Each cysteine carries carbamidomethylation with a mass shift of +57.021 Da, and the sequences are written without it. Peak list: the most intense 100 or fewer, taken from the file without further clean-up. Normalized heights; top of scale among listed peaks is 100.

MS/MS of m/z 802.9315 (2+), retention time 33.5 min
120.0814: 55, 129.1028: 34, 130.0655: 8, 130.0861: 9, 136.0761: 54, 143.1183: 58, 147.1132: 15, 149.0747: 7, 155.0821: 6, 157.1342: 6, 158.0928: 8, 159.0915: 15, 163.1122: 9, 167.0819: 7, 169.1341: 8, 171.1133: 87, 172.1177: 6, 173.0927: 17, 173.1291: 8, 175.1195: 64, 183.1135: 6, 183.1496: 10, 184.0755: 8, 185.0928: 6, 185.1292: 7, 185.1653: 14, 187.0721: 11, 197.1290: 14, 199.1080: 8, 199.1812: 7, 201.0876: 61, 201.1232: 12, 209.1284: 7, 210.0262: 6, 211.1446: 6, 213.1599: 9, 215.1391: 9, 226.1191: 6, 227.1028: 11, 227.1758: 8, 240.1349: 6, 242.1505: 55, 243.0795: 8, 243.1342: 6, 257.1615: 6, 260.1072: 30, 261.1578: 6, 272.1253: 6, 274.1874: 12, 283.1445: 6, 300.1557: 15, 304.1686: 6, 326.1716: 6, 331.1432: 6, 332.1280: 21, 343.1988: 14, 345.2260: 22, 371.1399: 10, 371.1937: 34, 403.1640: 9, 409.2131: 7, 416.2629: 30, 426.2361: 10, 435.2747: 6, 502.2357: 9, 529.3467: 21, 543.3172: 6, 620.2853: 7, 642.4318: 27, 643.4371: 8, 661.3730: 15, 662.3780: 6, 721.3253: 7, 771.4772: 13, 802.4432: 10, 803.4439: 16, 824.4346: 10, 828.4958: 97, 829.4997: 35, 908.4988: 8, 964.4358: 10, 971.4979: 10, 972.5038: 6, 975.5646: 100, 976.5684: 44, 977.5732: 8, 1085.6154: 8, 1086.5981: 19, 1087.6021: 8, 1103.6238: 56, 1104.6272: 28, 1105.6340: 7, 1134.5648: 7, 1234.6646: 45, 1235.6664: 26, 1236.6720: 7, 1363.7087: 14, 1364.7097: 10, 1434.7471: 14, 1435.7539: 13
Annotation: y9 (975.5646), y8 (828.4958), b2 (171.1133), y1 (175.1195), AE internal (201.0876), a2 (143.1183), y10 (1103.6238), F immonium (120.0814), b3 (242.1505), y11 (1234.6646), y9 isotope (976.5684), y8 isotope (829.4997), b4 (371.1937), y4 (416.2629), MQ internal (260.1072), y10 isotope (1104.6272), y6 (642.4318), y11 isotope (1235.6664), y3 (345.2260), AEM internal (332.1280), y5 (529.3467), y10-NH3 (1086.5981), AE-CO internal (173.0927), VAE internal (300.1557), y12 (1363.7087), y13 (1434.7471), a4 (343.1988), y13 isotope (1435.7539), y7 (771.4772), y2 (274.1874), GE internal (187.0721), y12 isotope (1364.7097), b5 (502.2357), EL-CO internal (215.1391), y10-H2O (1085.6154), LL internal (227.1758), y10-NH3 isotope (1087.6021), y6 isotope (643.4371), y9 2nd isotope (977.5732), y1-NH3 (158.0928), LL-CO internal (199.1812), LA internal (185.1292), y10 2nd isotope (1105.6340), y11 2nd isotope (1236.6720), EL internal (243.1342), b2 isotope (172.1177), LA-CO internal (157.1342), y2-NH3 (257.1615)
Leading candidate: AVAEMQFGELLAAVR, probability 99%
Modified residues: none | Elemental formula: C71H117N19O21S | Monoisotopic mass: 1603.8392 Da | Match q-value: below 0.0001 | Species: Homo sapiens | Order not fixed by the main ion series: A1-V2

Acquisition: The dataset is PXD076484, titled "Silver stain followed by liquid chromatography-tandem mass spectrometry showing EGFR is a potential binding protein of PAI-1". The sample analysed here came from Homo sapiens. Recorded for this sample: strain: Panc-1; material: pancreatic ductal adenocarcinoma cells; treatment: pull-down with bait Flag-PAI-1; extract: anti-Flag immunoprecipitate. The proteins were cleaved with trypsin. Mass spectrometer: Q Exactive Plus. Fragmentation method: HCD.